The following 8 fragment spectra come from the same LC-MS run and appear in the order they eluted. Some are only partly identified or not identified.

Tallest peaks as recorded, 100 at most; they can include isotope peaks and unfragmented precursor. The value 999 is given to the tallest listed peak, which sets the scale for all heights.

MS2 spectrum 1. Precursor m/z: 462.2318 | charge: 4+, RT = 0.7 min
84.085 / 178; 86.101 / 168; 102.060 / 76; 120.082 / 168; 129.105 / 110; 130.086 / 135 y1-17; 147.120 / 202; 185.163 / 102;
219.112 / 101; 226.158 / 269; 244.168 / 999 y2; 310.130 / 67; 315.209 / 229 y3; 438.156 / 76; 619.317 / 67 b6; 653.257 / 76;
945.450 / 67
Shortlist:
1. KSAKGM[Oxidation]QNQSVQNNAPK [about even]

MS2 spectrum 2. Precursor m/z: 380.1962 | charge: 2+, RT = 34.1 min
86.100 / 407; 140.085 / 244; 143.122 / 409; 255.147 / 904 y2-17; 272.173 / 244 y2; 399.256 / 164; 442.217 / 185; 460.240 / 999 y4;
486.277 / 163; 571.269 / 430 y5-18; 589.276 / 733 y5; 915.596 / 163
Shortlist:
1. GLEGMPR [almost certain]
PTMs: none; Chemical formula: C31H54N10O10S

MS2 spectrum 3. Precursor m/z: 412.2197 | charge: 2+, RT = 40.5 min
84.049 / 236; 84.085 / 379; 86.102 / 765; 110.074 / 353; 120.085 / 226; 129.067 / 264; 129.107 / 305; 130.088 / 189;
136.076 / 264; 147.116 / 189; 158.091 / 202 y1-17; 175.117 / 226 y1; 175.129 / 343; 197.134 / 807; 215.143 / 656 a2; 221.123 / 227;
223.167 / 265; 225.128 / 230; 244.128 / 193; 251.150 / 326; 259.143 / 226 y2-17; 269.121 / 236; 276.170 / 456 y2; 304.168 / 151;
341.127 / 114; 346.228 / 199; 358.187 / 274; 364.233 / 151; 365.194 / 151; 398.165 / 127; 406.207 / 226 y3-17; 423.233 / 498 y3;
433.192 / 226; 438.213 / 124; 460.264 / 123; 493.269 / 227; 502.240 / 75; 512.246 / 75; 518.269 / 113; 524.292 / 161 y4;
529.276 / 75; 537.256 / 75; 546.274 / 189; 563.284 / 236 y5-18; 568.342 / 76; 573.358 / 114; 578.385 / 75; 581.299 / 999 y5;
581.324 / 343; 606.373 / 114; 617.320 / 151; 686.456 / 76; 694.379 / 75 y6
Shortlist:
1. EIGTFTR [almost certain]
PTMs: none; Chemical formula: C36H58N10O12

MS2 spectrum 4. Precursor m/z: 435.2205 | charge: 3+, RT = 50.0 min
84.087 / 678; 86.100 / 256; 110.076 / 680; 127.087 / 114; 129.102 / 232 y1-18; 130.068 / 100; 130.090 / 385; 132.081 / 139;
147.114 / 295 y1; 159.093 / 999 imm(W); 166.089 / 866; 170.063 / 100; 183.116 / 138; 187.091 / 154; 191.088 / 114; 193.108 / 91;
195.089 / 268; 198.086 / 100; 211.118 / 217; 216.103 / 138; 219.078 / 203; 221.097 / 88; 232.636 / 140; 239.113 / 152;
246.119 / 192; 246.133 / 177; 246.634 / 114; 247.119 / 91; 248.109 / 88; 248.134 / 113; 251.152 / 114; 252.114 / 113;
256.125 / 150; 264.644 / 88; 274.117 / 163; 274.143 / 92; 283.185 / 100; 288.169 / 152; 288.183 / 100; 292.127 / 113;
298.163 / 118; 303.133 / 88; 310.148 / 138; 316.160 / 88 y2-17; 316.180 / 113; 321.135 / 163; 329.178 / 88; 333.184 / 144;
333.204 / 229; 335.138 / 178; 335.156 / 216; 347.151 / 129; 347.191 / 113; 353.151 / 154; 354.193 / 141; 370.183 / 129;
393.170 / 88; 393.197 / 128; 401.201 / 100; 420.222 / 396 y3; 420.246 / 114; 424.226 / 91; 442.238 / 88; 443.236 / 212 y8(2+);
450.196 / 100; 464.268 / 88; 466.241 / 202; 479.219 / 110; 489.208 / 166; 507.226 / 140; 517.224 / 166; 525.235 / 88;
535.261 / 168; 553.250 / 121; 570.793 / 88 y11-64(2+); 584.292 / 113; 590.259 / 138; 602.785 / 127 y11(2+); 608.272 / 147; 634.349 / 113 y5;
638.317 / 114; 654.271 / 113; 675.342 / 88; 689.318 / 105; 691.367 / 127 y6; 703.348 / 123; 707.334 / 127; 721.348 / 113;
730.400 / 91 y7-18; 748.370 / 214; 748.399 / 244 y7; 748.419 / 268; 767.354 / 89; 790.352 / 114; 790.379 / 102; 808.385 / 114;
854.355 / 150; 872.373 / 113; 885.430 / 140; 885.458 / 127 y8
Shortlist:
1. VM[Oxidation]ATHGGTISWK [almost certain]
PTMs: oxidation on M2; Chemical formula: C57H90N16O17S

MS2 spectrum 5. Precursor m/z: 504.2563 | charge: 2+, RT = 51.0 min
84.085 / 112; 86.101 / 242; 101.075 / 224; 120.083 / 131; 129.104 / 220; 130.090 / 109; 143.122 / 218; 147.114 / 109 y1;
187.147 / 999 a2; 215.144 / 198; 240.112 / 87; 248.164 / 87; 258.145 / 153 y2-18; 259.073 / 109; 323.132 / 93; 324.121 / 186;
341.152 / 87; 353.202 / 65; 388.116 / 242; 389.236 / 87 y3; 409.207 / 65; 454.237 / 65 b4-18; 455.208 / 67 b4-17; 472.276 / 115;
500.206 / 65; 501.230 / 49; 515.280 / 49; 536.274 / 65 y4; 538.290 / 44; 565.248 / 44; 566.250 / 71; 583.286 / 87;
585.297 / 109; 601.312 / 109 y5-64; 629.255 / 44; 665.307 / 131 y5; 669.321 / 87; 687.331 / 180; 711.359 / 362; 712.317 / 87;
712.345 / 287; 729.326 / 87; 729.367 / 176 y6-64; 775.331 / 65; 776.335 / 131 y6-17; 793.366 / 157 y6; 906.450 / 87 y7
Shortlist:
1. TLQEM[Oxidation]LEK [almost certain]
PTMs: oxidation on M5; Chemical formula: C42H74N10O16S; From protein: Large ribosomal subunit protein uL13 (rplM, P56038)

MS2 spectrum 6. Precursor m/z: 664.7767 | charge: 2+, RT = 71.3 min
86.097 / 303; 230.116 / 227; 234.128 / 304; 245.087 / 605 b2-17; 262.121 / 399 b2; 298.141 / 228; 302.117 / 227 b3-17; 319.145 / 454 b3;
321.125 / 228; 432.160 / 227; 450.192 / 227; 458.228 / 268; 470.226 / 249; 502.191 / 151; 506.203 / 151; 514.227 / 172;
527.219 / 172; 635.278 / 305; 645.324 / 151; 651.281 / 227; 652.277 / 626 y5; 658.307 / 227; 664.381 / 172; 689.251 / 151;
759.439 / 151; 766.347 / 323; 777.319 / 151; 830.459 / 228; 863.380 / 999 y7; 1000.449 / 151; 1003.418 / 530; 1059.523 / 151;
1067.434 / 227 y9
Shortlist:
1. NFGM[Oxidation]PNPC[Carbamidomethyl]GYR [highly likely]
PTMs: oxidation on M4 and carbamidomethylation on C8; Chemical formula: C56H81N17O17S2; From protein: Acetyl-coenzyme A carboxylase carboxyl transferase subunit alpha (accA, O25283)

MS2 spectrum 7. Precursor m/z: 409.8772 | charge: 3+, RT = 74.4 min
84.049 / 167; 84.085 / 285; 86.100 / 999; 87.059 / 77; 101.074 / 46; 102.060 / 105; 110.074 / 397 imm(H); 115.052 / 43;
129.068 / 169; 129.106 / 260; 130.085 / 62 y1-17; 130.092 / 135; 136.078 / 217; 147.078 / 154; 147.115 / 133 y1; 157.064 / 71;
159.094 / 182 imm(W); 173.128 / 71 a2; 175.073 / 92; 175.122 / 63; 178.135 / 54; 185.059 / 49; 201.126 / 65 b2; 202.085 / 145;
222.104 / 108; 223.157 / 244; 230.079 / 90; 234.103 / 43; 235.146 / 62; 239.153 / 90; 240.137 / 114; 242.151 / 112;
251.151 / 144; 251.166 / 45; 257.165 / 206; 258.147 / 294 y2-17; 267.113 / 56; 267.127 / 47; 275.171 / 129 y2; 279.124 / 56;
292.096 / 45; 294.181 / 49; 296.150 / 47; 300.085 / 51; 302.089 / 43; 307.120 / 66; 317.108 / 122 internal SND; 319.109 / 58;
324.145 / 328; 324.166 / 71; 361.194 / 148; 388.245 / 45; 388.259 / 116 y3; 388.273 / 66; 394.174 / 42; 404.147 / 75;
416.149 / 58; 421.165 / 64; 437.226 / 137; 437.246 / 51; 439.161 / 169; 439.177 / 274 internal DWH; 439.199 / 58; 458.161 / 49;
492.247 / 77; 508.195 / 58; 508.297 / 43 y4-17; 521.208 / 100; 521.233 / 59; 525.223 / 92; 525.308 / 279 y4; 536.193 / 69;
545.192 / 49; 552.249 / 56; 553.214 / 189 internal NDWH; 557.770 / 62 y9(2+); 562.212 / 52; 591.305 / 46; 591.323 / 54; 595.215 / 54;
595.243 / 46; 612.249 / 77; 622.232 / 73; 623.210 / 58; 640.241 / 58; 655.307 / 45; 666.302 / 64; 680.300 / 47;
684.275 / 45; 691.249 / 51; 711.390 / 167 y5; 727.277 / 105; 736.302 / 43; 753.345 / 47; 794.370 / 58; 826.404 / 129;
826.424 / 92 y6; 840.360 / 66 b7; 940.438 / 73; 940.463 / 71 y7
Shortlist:
1. LSSNDWHIQK [almost certain]
PTMs: none; Chemical formula: C54H82N16O17

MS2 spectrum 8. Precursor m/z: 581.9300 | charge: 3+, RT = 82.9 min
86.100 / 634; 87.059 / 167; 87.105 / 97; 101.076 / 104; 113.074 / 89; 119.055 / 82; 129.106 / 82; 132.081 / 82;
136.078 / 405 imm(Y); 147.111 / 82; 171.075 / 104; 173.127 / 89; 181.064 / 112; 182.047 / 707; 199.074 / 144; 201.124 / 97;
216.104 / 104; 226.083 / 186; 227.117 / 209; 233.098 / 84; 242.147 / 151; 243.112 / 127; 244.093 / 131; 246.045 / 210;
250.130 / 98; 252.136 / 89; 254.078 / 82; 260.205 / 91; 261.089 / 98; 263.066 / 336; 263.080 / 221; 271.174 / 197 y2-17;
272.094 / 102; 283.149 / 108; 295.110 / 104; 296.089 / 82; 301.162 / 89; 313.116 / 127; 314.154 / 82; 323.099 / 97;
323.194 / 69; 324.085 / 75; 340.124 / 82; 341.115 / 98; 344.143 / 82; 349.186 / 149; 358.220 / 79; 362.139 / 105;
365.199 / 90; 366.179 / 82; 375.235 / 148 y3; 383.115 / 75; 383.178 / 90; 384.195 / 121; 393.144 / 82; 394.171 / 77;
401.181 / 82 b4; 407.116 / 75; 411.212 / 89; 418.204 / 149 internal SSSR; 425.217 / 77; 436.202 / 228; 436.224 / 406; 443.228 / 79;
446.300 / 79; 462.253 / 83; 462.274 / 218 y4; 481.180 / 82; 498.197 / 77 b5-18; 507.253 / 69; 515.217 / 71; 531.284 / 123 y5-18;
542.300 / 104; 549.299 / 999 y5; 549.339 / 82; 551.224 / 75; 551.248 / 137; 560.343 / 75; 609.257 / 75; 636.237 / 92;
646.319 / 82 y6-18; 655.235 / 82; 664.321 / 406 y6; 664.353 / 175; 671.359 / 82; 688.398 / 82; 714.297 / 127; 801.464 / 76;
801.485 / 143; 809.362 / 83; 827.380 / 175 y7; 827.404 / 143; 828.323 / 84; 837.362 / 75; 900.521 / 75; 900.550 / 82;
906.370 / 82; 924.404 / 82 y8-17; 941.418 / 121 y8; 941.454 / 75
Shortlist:
1. GTNQDSSINYDSSSRL [highly likely]
PTMs: none; Chemical formula: C69H110N22O31
Probably mixed in: DM[Oxidation]VLQNSVIK, 2+, precursor 581.81. Ions: y1 147.111, b3 362.139, y4 446.300, y5 560.343, y6 688.398, y7 801.485, y8 900.550

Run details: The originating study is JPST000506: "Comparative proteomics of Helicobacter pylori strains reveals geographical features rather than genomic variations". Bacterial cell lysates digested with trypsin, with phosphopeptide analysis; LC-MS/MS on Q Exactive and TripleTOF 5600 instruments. Sample details: organism: Helicobacter pylori. The digesting enzyme was trypsin.